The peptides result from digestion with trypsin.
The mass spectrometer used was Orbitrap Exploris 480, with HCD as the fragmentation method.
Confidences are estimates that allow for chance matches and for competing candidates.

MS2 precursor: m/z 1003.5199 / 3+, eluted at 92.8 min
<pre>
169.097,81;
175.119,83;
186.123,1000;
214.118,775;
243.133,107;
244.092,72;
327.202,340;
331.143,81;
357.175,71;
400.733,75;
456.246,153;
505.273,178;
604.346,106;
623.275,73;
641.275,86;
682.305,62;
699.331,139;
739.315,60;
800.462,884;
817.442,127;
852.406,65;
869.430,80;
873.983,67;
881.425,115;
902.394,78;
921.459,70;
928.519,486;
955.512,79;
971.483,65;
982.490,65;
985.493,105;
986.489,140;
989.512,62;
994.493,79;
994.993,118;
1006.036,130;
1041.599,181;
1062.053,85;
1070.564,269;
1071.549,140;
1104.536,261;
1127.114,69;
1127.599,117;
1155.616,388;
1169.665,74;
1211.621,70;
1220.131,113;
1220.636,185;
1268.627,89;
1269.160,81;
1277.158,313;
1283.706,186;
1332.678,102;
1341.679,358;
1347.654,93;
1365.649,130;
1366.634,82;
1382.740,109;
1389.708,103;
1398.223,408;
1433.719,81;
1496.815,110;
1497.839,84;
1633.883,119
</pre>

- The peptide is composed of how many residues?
  A total of 27 residues.

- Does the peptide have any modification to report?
  No modifications to list.

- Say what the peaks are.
  y1 175.119
a2 186.123
b2 214.118
LE internal 243.133
EN internal 244.092
b3 327.202
LEN internal 357.175
y8++ 400.733
b4 456.246
y5 505.273
y6 604.346
b6-NH3 682.305
b6 699.331
b7-NH3 739.315
y8 800.462
y15++ 817.442
b8-NH3 852.406
b8 869.430
y16++ 873.983
y9 928.519
y17++ 955.512
y18++ 1006.036
y10 1041.599
y19-NH3++ 1062.053
y19++ 1070.564
y20++ 1127.114
y21++ 1155.616
y11 1169.665
y22-NH3++ 1211.621
y22++ 1220.131
y22++ isotope 1220.636
y23-NH3++ 1268.627
y23++ 1277.158
y12 1283.706
y24-H2O++ 1332.678
y24++ 1341.679
y25-NH3++ 1389.708
y25++ 1398.223
y14 1496.815
y15 1633.883

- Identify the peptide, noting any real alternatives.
  1. NVLENEGIETYIHNVNQIQPVVSSGVR - very strong